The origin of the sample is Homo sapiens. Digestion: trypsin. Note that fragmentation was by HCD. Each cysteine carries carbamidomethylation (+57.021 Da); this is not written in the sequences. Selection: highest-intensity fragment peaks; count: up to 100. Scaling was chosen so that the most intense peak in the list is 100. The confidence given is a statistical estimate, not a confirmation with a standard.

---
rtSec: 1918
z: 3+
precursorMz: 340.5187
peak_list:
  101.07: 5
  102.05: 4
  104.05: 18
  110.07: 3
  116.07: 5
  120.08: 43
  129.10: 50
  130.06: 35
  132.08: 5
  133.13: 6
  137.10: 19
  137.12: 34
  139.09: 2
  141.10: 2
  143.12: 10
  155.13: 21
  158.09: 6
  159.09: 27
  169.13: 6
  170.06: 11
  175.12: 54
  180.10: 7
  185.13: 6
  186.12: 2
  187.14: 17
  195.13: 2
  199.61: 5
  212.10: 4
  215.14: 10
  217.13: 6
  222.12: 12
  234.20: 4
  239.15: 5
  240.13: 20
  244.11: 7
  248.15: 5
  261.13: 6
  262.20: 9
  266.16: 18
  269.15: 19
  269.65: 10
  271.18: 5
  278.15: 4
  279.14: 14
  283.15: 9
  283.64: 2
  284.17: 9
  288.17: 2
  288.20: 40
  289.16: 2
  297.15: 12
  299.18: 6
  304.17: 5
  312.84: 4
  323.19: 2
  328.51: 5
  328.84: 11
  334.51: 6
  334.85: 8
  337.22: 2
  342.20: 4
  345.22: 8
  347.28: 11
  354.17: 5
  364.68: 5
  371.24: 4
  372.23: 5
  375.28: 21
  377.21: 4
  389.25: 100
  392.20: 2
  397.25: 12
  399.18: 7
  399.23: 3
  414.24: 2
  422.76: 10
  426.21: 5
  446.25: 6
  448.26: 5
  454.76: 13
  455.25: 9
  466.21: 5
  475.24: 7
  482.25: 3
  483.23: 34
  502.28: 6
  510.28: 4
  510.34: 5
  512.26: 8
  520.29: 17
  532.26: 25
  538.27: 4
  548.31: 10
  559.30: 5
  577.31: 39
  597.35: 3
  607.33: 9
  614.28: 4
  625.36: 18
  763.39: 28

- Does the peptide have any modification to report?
  No reportable modification.

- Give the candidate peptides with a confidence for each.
  QKWGMTIR
Estimated probability: 99%

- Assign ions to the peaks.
  101.07 a1
104.05 imm. M
120.08 b2-H2O²⁺
158.09 y1-NH3
159.09 imm. W
175.12 y1
186.12 y3-H2O²⁺
187.14 int TI-CO
195.13 y3²⁺
215.14 int TI
222.12 b3²⁺
239.15 b2-H2O
240.13 b2-NH3
244.11 int WG
271.18 y2-NH3
288.20 y2
289.16 y5²⁺
334.51 precursor-H2O³⁺
334.85 precursor-NH3³⁺
371.24 y3-H2O
372.23 y3-NH3
389.25 y3
426.21 b3-NH3
446.25 y7²⁺
482.25 b4-H2O
483.23 b4-NH3
502.28 y4-H2O
510.28 precursor²⁺
520.29 y4
559.30 y5-H2O
577.31 y5
614.28 b5-NH3
763.39 y6

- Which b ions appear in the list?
  b3.

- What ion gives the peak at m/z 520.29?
  m/z 520.29 is identified as y4, representing the last 4 residues (MTIR), charge 1+.

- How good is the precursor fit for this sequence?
  Against the calculated m/z of 340.5200, the error is -3.9 ppm.

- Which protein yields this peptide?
  Zinc finger protein 22 (ZNF22, P17026), residues 31 to 38.